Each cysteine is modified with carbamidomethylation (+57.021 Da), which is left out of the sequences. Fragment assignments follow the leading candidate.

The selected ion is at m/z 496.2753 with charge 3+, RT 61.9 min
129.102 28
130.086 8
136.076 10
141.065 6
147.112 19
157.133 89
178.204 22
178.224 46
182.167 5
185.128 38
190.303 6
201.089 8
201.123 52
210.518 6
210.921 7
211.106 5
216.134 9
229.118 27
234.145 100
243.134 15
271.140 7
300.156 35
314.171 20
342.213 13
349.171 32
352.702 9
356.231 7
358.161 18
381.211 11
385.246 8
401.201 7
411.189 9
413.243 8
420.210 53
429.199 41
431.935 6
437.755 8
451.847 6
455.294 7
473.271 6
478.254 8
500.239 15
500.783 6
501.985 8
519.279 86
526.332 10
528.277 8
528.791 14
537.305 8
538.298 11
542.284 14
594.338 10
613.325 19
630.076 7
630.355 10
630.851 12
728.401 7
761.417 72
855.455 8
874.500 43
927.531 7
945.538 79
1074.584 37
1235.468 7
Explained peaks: 147.11: y1 +K, 234.15: y2 +S, 349.17: y3 +D, 420.21: y4 +A, 519.28: y5 +V, 761.42: y6 +K(+114.04), 381.21: y6++, 874.50: y7 +L, 437.76: y7++, 945.54: y8 +A, 473.27: y8++, 1074.58: y9 +E, 594.34: y10++ +L, 185.13: b2 +LA, 300.16: b3 +D, 413.24: b4 +L, 542.28: b5 +E, 613.33: b6 +A, 129.10: y1-H2O, 130.09: y1-NH3, 216.13: y2-H2O, 927.53: y8-H2O, 528.79: y9-H2O++, 157.13: a2, 385.25: a4, 201.09: EA internal, 201.12: DL-CO internal, 229.12: DL internal, 243.13: LE internal, 314.17: LEA internal, 342.21: K(+114.04)V internal, 356.23: LK(+114.04) internal, 358.16: DLE internal, 429.20: ADLE internal, 526.33: ALK(+114.04)V internal, 528.28: K(+114.04)VAD internal
Potential peptides:
1. LADLEALK(+114.04)VADSK, firm
Modified residues: a diglycine remnant of ubiquitin on K8 | Elemental formula: C64H111N17O23 | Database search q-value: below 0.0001 | From protein: Ribonuclease H2 subunit A (RNASEH2A, O75792) | Position in protein: 57-69 | Species: Homo sapiens | Observed mass: 1485.804 Da | Stretches of unproven order: L1-A2

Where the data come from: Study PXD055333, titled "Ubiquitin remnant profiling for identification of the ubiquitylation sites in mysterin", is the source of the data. The sample was taken from Homo sapiens. Experimental condition: strain: HEK293T; material: cells; genotype: mysterin wild type overexpression; extract: K-ε-GG ubiquitin remnant peptide enrichment. Proteolytic enzyme: trypsin. The measurements used Orbitrap Fusion Lumos as the mass spectrometer and HCD for fragmentation.